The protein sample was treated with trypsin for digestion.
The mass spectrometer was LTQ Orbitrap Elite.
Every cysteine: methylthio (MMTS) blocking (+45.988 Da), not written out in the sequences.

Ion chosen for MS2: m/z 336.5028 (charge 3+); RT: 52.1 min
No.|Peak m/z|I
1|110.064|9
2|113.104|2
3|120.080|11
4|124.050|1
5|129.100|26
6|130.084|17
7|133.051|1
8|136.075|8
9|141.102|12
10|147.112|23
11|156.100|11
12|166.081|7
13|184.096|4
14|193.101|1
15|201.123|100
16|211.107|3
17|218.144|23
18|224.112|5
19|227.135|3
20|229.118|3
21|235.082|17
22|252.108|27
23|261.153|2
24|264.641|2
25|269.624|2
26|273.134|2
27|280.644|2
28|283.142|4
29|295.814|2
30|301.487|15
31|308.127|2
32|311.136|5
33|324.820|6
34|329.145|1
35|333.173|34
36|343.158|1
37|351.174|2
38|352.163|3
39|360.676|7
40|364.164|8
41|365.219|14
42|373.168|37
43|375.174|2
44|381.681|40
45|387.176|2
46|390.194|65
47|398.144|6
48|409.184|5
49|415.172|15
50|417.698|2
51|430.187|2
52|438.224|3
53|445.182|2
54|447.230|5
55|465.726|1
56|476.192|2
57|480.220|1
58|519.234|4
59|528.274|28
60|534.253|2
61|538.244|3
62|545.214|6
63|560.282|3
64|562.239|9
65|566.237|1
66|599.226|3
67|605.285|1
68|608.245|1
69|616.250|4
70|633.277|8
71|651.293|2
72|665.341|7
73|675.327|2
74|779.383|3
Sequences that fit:
1) DINHYFAK (0.95)
Molecular formula: C47H66N12O13
Precursor error: -0.7 ppm
Intensity explained: 65%
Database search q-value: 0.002
Residues whose order the peaks leave open: D1-I2, F6-A7
Ions assigned: a2 at 201.123, y6++ at 390.194, y6-NH3++ at 381.681, y5++ at 333.173, y4 at 528.274, internal NH at 252.108, y1-H2O at 129.100, y1 at 147.112, y1-NH3 at 130.084, internal NHY at 415.172, y3 at 365.219, imm. F at 120.080, internal NHYF at 562.239, imm. Y at 136.075, y5 at 665.341, internal NH-CO at 224.112, internal YF at 311.136, internal YF-CO at 283.142, internal HYFA at 519.234, b2 at 229.118, y6 at 779.383, y7-NH3++ at 438.224, b2-H2O at 211.107, y4++ at 264.641, b4 at 480.220, b3 at 343.158